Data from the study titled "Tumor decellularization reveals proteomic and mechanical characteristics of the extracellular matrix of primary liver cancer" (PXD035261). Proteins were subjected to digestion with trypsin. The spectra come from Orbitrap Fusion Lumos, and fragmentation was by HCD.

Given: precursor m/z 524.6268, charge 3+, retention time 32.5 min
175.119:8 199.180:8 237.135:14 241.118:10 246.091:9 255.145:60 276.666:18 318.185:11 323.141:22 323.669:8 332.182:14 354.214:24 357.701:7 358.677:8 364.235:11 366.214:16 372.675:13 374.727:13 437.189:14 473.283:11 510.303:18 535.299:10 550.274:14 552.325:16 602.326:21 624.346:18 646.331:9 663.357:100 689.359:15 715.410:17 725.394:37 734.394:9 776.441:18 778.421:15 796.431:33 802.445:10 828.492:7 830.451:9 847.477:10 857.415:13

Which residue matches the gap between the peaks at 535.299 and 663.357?
The gap amounts to 128.058; the matching residue is glutamine (Q) at residue mass 128.059.

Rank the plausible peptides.
IIHGNQIATNGVVHV
Estimated confidence: very high, 99%

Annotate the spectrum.
199.18 a2
237.14 y2-H2O
255.15 y2
323.67 b6-NH3 2+
332.18 b6 2+
354.21 y3
364.24 b3
437.19 internal-HGNQ
510.30 y5
535.30 b5
624.35 y6
646.33 b6-NH3
663.36 b6
725.39 y7
776.44 b7
778.42 y8-H2O
796.43 y8
830.45 b8-NH3
847.48 b8

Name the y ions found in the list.
y2, y3, y5, y6, y7 and y8.

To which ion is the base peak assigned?
m/z 663.357 = b6; the first 6 residues (IIHGNQ), charge 1+.

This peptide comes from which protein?
Periostin (POSTN, Q15063), residues 211 to 225.

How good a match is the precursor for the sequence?
m/z (calc) = 524.6266; error = +0.4 ppm.